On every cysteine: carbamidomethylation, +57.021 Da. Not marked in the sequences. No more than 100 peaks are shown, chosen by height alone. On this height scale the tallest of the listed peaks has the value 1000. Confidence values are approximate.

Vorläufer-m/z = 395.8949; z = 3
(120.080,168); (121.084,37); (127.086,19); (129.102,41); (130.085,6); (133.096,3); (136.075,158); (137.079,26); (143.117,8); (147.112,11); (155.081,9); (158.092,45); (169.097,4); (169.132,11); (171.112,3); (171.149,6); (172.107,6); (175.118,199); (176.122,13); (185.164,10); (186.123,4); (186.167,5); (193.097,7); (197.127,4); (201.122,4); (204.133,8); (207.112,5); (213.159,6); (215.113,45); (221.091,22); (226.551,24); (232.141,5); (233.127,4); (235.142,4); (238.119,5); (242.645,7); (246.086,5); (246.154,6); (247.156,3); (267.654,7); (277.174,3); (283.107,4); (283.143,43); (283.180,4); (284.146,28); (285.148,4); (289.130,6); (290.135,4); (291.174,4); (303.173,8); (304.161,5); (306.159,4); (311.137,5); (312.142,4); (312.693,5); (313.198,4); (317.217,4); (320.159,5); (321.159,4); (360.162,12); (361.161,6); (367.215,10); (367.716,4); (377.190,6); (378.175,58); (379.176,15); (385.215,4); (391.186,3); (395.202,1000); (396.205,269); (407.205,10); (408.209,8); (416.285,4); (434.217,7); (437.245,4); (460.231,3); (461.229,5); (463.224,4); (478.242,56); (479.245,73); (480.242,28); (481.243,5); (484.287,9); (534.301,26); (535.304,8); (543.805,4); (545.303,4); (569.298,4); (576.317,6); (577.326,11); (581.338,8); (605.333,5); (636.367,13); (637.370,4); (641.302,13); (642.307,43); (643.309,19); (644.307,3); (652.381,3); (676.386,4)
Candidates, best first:
1. VLRDPAPYVR, 0.99
Mods: none | Formula: C54H88N16O14 | Precursor error: -3.1 ppm | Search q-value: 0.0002 | Neutral mass: 1184.663 Da | Residues the ladder does not order: R3-D4, Y8-V9
Identified fragments: 136.075: imm Y; 137.079: imm Y isotope; 158.092: y1-17; 175.118: y1; 176.122: y1 isotope; 185.164: a2; 213.159: b2; 242.645: b4^2+; 267.654: y4^2+; 291.174: b5^2+; 303.173: y5^2+; 385.215: LRD internal; 437.245: y3; 484.287: b4; 534.301: y4; 535.304: y4 isotope; 543.805: y9^2+; 581.338: b5; 605.333: y5; 652.381: b6

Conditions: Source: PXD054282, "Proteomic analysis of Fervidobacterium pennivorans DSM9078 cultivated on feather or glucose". Derived from Fervidobacterium pennivorans DSM 9078. Recorded for this sample: strain: DSM 9078; genome: CP003260. Digestion: trypsin. The measurements were made on Orbitrap Exploris 480.